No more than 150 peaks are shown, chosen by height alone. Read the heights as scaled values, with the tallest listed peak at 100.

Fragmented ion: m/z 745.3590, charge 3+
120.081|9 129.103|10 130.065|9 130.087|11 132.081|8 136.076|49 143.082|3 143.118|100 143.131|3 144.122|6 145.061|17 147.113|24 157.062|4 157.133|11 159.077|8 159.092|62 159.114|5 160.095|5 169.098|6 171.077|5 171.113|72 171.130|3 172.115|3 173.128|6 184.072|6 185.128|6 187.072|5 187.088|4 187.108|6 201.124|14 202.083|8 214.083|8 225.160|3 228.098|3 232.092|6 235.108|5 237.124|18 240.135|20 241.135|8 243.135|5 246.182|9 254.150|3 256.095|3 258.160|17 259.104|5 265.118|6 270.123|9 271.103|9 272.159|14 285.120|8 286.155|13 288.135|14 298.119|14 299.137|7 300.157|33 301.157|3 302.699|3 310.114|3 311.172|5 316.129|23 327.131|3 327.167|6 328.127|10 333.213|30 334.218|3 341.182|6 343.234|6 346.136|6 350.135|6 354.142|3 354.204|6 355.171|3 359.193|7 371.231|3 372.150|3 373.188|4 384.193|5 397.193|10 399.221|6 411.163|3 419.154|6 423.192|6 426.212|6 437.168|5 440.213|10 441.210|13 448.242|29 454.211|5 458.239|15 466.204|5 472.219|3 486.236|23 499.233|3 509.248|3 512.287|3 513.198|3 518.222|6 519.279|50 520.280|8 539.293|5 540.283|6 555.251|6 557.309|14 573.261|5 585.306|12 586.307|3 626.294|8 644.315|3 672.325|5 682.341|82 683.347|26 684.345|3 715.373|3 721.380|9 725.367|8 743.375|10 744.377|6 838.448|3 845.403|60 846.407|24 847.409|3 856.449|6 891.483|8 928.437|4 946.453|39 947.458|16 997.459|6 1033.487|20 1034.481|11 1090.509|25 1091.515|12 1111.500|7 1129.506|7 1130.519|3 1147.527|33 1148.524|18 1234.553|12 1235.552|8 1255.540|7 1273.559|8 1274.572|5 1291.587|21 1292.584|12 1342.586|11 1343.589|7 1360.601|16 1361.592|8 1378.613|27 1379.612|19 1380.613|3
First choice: GLEWVSAISGSGGSTYYADSVK (0.99)
Modifications: none | Formula: C99H148N24O35 | Calculated monoisotopic mass: 2233.0539 Da | Precursor error: +0.6 ppm | Explained intensity: 79% | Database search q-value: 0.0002 | Taxon: Homo sapiens | Order not shown by the fragments: G1-L2, S6-A7
Fragment ions: y1-H2O = 129.103; y1-NH3 = 130.087; Imm-Y = 136.076; a2 = 143.118; a2 isotope = 144.122; SG internal = 145.061; y1 = 147.113; AI-CO internal = 157.133; SA internal = 159.077; Imm-W = 159.092; VS-CO internal = 159.114; Imm-W isotope = 160.095; VS-H2O internal = 169.098; b2 = 171.113; b2 isotope = 172.115; IS-CO internal = 173.128; GSG-H2O internal = 184.072; AI internal = 185.128; AD internal = 187.072; VS internal = 187.108; IS internal = 201.124; GSG internal = 202.083; SGS-H2O internal = 214.083; SGS internal = 232.092; YA internal = 235.108; TY-CO internal = 237.124; LE internal = 243.135; y2 = 246.182; WV-CO internal = 258.160; GSGG internal = 259.104; TY internal = 265.118; a3 = 272.159; WV internal = 286.155; EW-CO internal = 288.135; EW-H2O internal = 298.119; b3 = 300.157; b3 isotope = 301.157; EW internal = 316.129; y3 = 333.213; y3 isotope = 334.218; YAD internal = 350.135; SAIS internal = 359.193; VSAI internal = 371.231; WVS internal = 373.188; YADS internal = 437.168; y4 = 448.242; a4 = 458.239; b4 = 486.236; YYAD internal = 513.198; y5 = 519.279; y5 isotope = 520.280; a5 = 557.309; b5 = 585.306; b5 isotope = 586.307; y6 = 682.341; y6 isotope = 683.347; y6 2nd isotope = 684.345; b7-H2O = 725.367; b7 = 743.375; b7 isotope = 744.377; b8-H2O = 838.448; y7 = 845.403; y7 isotope = 846.407; y7 2nd isotope = 847.409; b8 = 856.449; y8-H2O = 928.437; y8 = 946.453; y8 isotope = 947.458; y9 = 1033.487; y9 isotope = 1034.481; y10 = 1090.509; y10 isotope = 1091.515; y11-H2O = 1129.506; y11 = 1147.527; y11 isotope = 1148.524; y12 = 1234.553; y12 isotope = 1235.552; y13-H2O = 1273.559; y13-H2O isotope = 1274.572; y13 = 1291.587; y13 isotope = 1292.584; y14-H2O = 1360.601; y14 = 1378.613; y14 isotope = 1379.612; y14 2nd isotope = 1380.613

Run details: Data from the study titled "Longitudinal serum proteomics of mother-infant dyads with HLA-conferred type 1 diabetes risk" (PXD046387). Source organism: Homo sapiens. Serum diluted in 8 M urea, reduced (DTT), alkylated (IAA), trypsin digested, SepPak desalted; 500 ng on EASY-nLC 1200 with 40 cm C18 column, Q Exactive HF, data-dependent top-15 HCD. Experimental condition: material: serum; clinical group: HLA-conferred type 1 diabetes risk. The proteins underwent trypsin digestion. The peptide ions were fragmented by HCD; the mass spectrometer was Q Exactive HF.